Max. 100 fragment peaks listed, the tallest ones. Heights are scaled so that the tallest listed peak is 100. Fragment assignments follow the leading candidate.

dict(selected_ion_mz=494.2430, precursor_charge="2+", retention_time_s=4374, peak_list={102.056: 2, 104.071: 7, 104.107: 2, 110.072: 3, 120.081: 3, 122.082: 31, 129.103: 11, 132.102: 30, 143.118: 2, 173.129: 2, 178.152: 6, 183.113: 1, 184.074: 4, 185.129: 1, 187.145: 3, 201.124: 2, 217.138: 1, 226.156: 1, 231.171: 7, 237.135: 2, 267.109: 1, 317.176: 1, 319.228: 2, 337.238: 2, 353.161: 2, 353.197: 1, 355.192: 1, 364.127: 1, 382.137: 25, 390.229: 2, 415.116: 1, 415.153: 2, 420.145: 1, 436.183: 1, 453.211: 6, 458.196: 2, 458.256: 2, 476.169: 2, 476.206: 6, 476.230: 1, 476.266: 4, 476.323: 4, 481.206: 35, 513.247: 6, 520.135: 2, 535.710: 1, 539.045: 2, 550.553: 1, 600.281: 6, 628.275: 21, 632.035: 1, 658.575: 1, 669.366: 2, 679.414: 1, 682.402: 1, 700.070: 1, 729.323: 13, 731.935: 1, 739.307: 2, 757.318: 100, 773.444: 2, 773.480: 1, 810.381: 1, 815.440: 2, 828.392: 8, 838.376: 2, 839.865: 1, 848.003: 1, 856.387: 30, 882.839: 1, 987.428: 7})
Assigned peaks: y1 +I at 132.102 | y2 +V at 231.171 | b3 +DEH at 382.137 | b4 +V at 481.206 | b5 +F at 628.275 | b6 +E at 757.318 | b7 +V at 856.387 | b3-18 at 364.127 | b6-18 at 739.307 | b7-18 at 838.376 | a4 at 453.211 | a5 at 600.281 | a6 at 729.323 | a7 at 828.392 | internal HV at 237.135 | internal EH at 267.109 | internal EHVF at 513.247 | imm E at 102.056 | imm H at 110.072 | imm F at 120.081
Suggested sequence: DEHVFEVI
Probability: 98%
Other possibilities: none
Formula: C45H66N10O15; Theoretical neutral mass: 986.4709 Da; Precursor mass error: +0.5 ppm; Intensity explained: 68%; Bonds covered: 5 of 7; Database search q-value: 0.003

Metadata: Source species: Homo sapiens. The sample: strain: HCT116; material: colon cancer cells. Note that the peptides were measured with no protease digestion. What were the spectra measured on? Orbitrap Fusion Lumos.